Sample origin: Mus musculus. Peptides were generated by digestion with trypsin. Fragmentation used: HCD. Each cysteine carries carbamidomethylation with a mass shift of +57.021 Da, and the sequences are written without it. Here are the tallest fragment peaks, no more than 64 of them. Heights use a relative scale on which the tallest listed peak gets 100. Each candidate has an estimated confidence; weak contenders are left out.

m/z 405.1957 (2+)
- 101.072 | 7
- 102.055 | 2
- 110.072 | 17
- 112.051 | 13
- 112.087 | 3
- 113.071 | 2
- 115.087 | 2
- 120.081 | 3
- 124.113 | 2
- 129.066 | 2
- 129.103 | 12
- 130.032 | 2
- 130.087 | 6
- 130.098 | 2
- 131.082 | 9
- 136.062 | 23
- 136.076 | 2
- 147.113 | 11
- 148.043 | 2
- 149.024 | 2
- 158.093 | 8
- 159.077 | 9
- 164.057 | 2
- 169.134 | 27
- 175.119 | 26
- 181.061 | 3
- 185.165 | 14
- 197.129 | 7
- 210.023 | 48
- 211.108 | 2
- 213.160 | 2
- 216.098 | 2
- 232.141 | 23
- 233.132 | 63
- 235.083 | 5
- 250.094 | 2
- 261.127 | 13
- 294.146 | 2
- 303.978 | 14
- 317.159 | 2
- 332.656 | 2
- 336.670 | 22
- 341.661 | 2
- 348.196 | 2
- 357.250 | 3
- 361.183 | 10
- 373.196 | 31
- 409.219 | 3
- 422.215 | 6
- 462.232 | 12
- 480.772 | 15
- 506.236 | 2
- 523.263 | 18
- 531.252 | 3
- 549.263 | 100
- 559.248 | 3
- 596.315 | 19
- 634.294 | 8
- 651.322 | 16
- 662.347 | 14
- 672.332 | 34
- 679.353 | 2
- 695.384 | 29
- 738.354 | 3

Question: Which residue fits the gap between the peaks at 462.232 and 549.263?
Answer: The difference is 87.031, which corresponds to serine (S), residue mass 87.032.

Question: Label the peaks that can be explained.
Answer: 102.055: Imm-E | 112.087: Imm-R-NH3 | 158.093: y1-NH3 | 175.119: y1 | 197.129: b2-CH4SO | 232.141: y2 | 233.132: a2 | 261.127: b2 | 361.183: y3 | 373.196: precursor-CH4SO++ | 462.232: y4 | 531.252: y5-H2O | 549.263: y5 | 662.347: y6

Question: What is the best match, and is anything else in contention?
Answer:
- M[Oxidation]LSTEGR, 0.99

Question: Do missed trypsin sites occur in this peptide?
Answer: No missed sites.